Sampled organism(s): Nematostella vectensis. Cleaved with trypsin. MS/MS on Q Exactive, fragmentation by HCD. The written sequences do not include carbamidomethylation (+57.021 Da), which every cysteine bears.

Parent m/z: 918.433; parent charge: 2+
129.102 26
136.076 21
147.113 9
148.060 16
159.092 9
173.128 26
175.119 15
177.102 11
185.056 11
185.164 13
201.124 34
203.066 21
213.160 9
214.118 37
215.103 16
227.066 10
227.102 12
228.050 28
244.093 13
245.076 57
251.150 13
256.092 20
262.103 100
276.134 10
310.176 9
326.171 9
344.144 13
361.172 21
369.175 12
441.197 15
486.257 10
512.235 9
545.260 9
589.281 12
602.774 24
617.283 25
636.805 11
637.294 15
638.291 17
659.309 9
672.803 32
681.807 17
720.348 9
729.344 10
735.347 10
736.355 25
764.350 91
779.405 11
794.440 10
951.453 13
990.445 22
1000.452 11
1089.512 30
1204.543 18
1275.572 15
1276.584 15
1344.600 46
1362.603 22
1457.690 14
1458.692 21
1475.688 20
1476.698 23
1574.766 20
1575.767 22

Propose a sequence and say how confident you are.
{"GFFQHFPEVDASLVNE": 0.99}

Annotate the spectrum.
148.060 → y1
173.128 → int. SL-CO
177.102 → a2
185.164 → int. LV-CO
201.124 → int. SL
213.160 → int. LV
214.118 → int. VN
215.103 → int. VD
227.102 → int. PE
244.093 → y2-H2O
245.076 → y2-NH3
262.103 → y2
276.134 → int. FQ
326.171 → int. PEV
344.144 → y3-NH3
361.172 → y3
441.197 → int. PEVD
512.235 → int. PEVDA
545.260 → b9^2+
602.774 → b10^2+
617.283 → b5
638.291 → b11^2+
672.803 → b12-H2O^2+
681.807 → b12^2+
729.344 → y7-H2O
736.355 → a6
764.350 → b6
990.445 → b8
1089.512 → b9
1204.543 → b10
1275.572 → b11
1276.584 → b11 M+1
1344.600 → b12-H2O
1362.603 → b12
1457.690 → b13-H2O
1458.692 → b13-H2O M+1
1475.688 → b13
1476.698 → b13 M+1
1574.766 → b14
1575.767 → b14 M+1